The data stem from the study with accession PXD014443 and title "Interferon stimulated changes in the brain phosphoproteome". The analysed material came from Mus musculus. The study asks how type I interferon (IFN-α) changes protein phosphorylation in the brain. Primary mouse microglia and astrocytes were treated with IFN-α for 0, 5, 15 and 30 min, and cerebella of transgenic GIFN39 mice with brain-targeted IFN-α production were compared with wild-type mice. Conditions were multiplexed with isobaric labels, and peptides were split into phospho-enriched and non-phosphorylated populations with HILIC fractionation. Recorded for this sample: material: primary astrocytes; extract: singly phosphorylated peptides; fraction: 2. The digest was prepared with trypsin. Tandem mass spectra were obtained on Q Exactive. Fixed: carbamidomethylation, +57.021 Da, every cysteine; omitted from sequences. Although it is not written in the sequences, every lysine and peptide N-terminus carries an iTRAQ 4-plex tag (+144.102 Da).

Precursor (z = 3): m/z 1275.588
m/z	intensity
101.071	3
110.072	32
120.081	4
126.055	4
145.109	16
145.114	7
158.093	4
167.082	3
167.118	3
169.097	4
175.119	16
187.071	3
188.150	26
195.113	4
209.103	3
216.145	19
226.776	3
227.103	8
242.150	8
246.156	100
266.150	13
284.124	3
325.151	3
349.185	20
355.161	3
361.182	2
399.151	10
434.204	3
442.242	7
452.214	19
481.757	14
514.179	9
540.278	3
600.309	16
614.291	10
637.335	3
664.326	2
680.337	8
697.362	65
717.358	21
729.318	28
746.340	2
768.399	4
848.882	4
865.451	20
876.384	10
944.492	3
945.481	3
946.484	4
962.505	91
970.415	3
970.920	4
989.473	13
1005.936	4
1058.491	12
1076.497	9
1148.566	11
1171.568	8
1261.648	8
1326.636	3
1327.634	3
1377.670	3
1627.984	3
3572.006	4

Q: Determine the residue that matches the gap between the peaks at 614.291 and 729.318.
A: A gap of 115.027 fits aspartate (D), residue mass 115.027.

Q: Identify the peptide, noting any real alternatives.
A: APEGDDFLSLHADS(ph)DGEGALQVDLGEPPAPPAADAR
Chance of being right: 0.98

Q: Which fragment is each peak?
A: 101.071 imm. Q | 110.072 imm. H | 120.081 imm. F | 145.109 tag ion | 158.093 y(1)-NH3 | 167.118 internal PP-CO | 169.097 internal PA | 175.119 y(1) | 187.071 internal EG | 188.150 a(1) | 195.113 internal PP | 209.103 internal HA | 216.145 b(1) | 227.103 internal PE | 242.150 internal LQ | 246.156 y(2) | 266.150 internal PPA | 284.124 internal PEG | 349.185 y(7)²⁺ | 355.161 internal PAAD | 361.182 y(3) | 399.151 internal PEGD | 442.242 b(3) | 452.214 internal PPAAD | 481.757 y(10)²⁺ | 514.179 internal PEGDD | 600.309 y(6) | 614.291 b(5) | 680.337 y(7)-NH3 | 697.362 y(7) | 729.318 b(6) | 768.399 y(8) | 848.882 b(15)-H3PO4²⁺ | 865.451 y(9) | 876.384 b(7) | 944.492 y(10)-H2O | 945.481 y(10)-NH3 | 946.484 y(10)-NH3 isotope | 962.505 y(10) | 970.415 b(18)-H3PO4²⁺ | 970.920 b(18)-H3PO4²⁺ isotope | 989.473 b(8) | 1005.936 b(19)-H3PO4²⁺ | 1058.491 b(9)-H2O | 1076.497 b(9) | 1148.566 y(12) | 1171.568 b(10)-H2O | 1261.648 y(13) | 1326.636 b(11) | 1327.634 b(11) isotope

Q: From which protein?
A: Splicing factor, arginine/serine-rich 19 (Scaf1, Q5U4C3), residues 434 to 469.

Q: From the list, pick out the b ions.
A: b1, b3, b5, b6, b7, b8, b9 and b11.

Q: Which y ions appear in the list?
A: y1, y2, y3, y6, y7, y8, y9, y10, y12 and y13.